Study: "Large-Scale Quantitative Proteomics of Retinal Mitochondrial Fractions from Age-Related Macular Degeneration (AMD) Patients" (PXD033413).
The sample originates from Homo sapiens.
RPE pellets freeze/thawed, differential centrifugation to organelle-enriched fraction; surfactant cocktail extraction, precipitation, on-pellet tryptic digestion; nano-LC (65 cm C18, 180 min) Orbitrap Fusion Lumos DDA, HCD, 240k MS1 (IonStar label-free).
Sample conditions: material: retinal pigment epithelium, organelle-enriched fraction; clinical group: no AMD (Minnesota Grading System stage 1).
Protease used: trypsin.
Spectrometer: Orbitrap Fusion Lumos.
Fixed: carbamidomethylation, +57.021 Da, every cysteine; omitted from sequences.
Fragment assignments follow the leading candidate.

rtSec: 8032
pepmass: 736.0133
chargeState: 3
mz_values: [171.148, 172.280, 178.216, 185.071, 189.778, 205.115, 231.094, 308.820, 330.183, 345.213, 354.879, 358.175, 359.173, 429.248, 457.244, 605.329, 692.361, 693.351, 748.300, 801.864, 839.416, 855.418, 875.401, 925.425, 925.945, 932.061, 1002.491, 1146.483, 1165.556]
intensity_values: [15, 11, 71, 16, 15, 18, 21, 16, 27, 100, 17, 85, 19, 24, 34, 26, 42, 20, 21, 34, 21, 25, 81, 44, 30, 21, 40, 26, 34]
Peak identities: 345.213: y3+ | 605.329: y5+ | 692.361: y6+ | 855.418: y7+ | 1002.491: y8+ | 1165.556: y9+ | 801.864: y13++ | 875.401: y14++ | 358.175: b3+ | 457.244: b4+ | 330.183: a3+ | 429.248: a4+
Putative peptide: (pyro)-QFVVFEGNHYFYSPYPTK
How sure: confident, 99%
Molecular formula: C109H140N22O28
Cleavages seen: 9 of 17
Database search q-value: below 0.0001
Source protein: Dolichyl-diphosphooligosaccharide--protein glycosyltransferase subunit 1 (RPN1, P04843)
Organism: Homo sapiens